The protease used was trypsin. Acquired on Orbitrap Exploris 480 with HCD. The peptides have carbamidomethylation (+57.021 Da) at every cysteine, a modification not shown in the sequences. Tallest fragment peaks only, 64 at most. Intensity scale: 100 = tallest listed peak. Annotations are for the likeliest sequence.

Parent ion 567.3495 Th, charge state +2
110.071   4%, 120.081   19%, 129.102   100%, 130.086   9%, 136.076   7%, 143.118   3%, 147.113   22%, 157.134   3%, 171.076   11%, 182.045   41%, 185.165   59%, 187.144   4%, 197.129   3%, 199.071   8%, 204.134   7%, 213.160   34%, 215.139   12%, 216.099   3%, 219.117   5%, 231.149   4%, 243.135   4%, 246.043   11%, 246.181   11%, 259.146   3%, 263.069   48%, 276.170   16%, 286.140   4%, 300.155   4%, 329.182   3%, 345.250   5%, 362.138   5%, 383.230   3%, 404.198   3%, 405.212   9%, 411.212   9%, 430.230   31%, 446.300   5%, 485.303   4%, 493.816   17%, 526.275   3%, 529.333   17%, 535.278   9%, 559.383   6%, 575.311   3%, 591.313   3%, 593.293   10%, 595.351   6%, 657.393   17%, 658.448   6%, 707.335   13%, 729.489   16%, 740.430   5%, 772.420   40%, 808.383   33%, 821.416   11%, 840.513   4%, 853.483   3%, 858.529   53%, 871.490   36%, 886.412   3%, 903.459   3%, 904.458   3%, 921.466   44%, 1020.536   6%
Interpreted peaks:
* 147.11 = y(1)
* 246.18 = y(2)
* 345.25 = y(3)
* 446.30 = y(4)
* 559.38 = y(5)
* 658.45 = y(6)
* 729.49 = y(7)
* 858.53 = y(8)
* 493.82 = y(9)(2+)
* 276.17 = b(2)
* 405.21 = b(3)
* 129.10 = y(1)-H2O
* 130.09 = y(1)-NH3
* 840.51 = y(8)-H2O
* 485.30 = y(9)-NH3(2+)
* 259.15 = b(2)-NH3
* 772.42 = b(7)-NH3
* 871.49 = b(8)-NH3
* 300.16 = internal EAV
* 329.18 = internal KEA
* 120.08 = Imm-F
Proposed peptide: FKEAVLTVVK
Match confidence: confident, 99%
Could also be: none
Cleavages seen: 9 of 9
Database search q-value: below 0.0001
Residues whose order the peaks leave open: none